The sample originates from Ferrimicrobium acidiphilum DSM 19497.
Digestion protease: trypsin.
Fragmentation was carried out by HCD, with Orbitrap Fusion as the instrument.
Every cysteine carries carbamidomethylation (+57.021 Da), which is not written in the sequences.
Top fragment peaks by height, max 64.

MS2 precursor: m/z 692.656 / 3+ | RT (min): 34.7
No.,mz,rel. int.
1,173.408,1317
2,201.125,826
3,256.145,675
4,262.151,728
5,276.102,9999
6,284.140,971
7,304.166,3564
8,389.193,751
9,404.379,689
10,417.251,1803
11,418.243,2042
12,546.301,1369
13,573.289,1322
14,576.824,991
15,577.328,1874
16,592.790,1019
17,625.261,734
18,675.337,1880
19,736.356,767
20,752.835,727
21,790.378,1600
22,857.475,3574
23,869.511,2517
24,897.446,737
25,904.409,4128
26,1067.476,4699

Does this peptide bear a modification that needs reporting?
No modifications to list.

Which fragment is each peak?
262.151: y2 +SR | 418.243: y4 +GV | 546.301: y5 +Q | 675.337: y6 +E | 790.378: y7 +D | 904.409: y8 +N | 1067.476: y9 +Y | 573.289: b6 | 736.356: b7 +Y

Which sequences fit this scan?
SDLSGLYSSVYNDEQGVSR (99%)